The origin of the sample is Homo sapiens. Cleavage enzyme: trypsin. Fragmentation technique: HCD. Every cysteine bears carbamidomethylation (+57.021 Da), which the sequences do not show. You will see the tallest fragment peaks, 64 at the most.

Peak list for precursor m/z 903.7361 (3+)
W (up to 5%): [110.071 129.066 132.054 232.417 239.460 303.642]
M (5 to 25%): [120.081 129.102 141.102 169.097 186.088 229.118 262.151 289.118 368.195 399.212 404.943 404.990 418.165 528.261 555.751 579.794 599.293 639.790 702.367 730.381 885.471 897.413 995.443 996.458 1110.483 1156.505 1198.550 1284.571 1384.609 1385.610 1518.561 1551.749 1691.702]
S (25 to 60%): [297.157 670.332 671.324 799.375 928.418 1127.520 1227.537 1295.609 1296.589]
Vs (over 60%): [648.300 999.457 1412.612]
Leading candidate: AAFEPRPGEDSAGQ(+0.98)PAQAEEAAEHSR
Est. probability: 60%
Also possible: AAFEPRPGEDSAGQPAQAEEAAEHSR with an M+1 precursor (30%)
The 1 Da shift has two readings: isotope or deamidation.
Protein match: Tigger transposable element-derived protein 5 (TIGD5, Q53EQ6)
Position in protein: 483-508
Species: Homo sapiens
Assignments (best match): 110.071 is imm H; 120.081 is imm F; 129.066 is internal AG; 141.102 is internal PA-28; 169.097 is internal PA; 262.151 is y2; 297.157 is internal PAQ; 368.195 is internal PAQA; 399.212 is y3; 528.261 is y4; 555.751 is y10-17^2; 599.293 is y5; 639.790 is y12-17^2; 648.300 is y12^2; 670.332 is y6; 799.375 is y7; 928.418 is y8; 999.457 is y9; 1110.483 is y10-17; 1127.520 is y10; 1198.550 is y11; 1295.609 is y12